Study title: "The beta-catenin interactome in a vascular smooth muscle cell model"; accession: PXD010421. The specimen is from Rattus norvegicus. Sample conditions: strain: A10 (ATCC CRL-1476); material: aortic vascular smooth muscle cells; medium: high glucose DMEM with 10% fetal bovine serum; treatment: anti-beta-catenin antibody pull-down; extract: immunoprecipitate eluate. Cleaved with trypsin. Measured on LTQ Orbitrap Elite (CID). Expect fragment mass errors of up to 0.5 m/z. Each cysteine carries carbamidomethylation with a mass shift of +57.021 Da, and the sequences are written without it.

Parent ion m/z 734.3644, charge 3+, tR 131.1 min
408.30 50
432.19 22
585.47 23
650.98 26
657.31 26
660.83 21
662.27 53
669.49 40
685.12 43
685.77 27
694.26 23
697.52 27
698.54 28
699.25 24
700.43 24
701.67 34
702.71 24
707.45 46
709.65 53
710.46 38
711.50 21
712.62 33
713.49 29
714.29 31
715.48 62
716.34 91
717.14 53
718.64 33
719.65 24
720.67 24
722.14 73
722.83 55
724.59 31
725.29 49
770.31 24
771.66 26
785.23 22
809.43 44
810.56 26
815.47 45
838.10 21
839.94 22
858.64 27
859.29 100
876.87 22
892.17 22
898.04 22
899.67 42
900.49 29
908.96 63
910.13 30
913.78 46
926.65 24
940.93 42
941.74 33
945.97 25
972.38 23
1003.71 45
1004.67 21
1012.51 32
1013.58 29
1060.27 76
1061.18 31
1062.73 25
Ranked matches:
1) ALTVWELISSEYFTEEQR	strong
Cleavages seen: 7 of 17
Stretches of unproven order: A1-V4, W5-E6, S9-E11, T14-E15, E16-R18
Fragment annotation: 432.19 is y3, 662.27 is y5, 809.43 is y6, 972.38 is y7, 908.96 is y14++, 700.43 is b6, 926.65 is b8, 770.31 is b13++, 810.56 is y6 isotope